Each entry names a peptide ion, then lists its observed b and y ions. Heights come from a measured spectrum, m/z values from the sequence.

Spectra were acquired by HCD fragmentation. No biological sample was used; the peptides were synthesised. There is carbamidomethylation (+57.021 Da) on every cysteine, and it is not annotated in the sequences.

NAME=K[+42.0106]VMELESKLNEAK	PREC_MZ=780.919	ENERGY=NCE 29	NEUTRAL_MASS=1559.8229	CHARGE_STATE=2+
147.11 / 10 = y1
218.15 / 22 = y2
270.18 / 71 = b2
347.19 / 2 = y3
401.22 / 24 = b3
461.24 / 13 = y4
530.26 / 20 = b4
574.32 / 13 = y5
580.81 / 2 = y10^2
643.35 / 11 = b5
646.33 / 47 = y11^2
672.35 / 4 = b11^2
695.87 / 8 = y12^2
702.41 / 7 = y6
772.39 / 22 = b6
789.45 / 26 = y7
859.42 / 2 = b7
918.49 / 37 = y8
987.52 / 4 = b8
1031.57 / 39 = y9
1100.60 / 7 = b9
1160.62 / 40 = y10
1214.64 / 2 = b10
1291.66 / 100 = y11
1343.69 / 9 = b11
1390.72 / 7 = y12
1414.72 / 5 = b12

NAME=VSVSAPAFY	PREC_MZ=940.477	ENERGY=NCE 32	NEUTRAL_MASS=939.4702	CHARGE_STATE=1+
182.08 / 7 = y1
187.11 / 15 = b2
286.18 / 2 = b3
329.15 / 90 = y2
373.21 / 3 = b4
400.19 / 7 = y3
444.25 / 5 = b5
497.24 / 100 = y4
541.30 / 1 = b6
568.28 / 9 = y5
612.34 / 2 = b7

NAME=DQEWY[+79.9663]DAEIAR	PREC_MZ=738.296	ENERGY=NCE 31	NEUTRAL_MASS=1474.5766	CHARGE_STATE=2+
175.12 / 33 = y1
244.09 / 64 = b2
246.16 / 25 = y2
359.24 / 23 = y3
373.14 / 37 = b3
488.28 / 15 = y4
552.23 / 16 = y8^2
559.32 / 41 = y5
674.35 / 41 = y6
917.38 / 100 = y7
1103.46 / 83 = y8
1232.50 / 7 = y9

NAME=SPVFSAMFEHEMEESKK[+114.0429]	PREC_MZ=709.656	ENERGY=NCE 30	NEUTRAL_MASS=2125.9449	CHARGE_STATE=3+
185.09 / 44 = b2
261.16 / 33 = y1
284.16 / 38 = b3
389.25 / 10 = y2
431.23 / 9 = b4
433.21 / 5 = y6^2
476.28 / 17 = y3
518.26 / 3 = b5
566.26 / 15 = y8^2
589.30 / 3 = b6
605.33 / 8 = y4
630.78 / 4 = y9^2
631.78 / 3 = b11^2
704.31 / 15 = y10^2
720.34 / 1 = b7
734.37 / 11 = y5
769.83 / 15 = y11^2
805.35 / 27 = y12^2
848.87 / 62 = y13^2
865.41 / 22 = y6
867.41 / 2 = b8
922.40 / 100 = y14^2
971.94 / 36 = y15^2
994.45 / 16 = y7
996.45 / 2 = b9
1131.51 / 14 = y8
1260.55 / 6 = y9
1407.62 / 4 = y10

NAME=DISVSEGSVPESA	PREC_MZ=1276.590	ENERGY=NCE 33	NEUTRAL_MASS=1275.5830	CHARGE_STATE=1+
177.09 / 3 = y2
229.12 / 24 = b2
306.13 / 5 = y3
316.15 / 36 = b3
403.18 / 100 = y4
415.22 / 21 = b4
502.25 / 29 = y5
631.29 / 9 = b6
688.31 / 8 = b7
775.35 / 8 = y8

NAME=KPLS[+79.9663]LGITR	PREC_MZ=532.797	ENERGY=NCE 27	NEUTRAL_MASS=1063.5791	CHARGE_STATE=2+
175.12 / 20 = y1
226.15 / 69 = b2
276.17 / 15 = y2
339.24 / 20 = b3
389.25 / 4 = y3
446.27 / 37 = y4
468.75 / 100 = y8^2
506.24 / 2 = b4
559.36 / 39 = y5
619.32 / 5 = b5
676.34 / 3 = b6
726.35 / 54 = y6
789.43 / 9 = b7
890.47 / 4 = b8
936.49 / 52 = y8

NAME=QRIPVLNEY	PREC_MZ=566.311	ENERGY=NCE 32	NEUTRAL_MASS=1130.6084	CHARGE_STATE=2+
182.08 / 51 = y1
248.16 / 7 = b4^2
285.17 / 19 = b2
297.69 / 5 = b5^2
311.12 / 7 = y2
354.23 / 4 = b6^2
398.25 / 29 = b3
411.25 / 8 = b7^2
425.17 / 7 = y3
475.77 / 12 = b8^2
495.30 / 3 = b4
594.37 / 100 = b5
707.46 / 93 = b6
734.37 / 5 = y6
821.50 / 73 = b7
950.54 / 34 = b8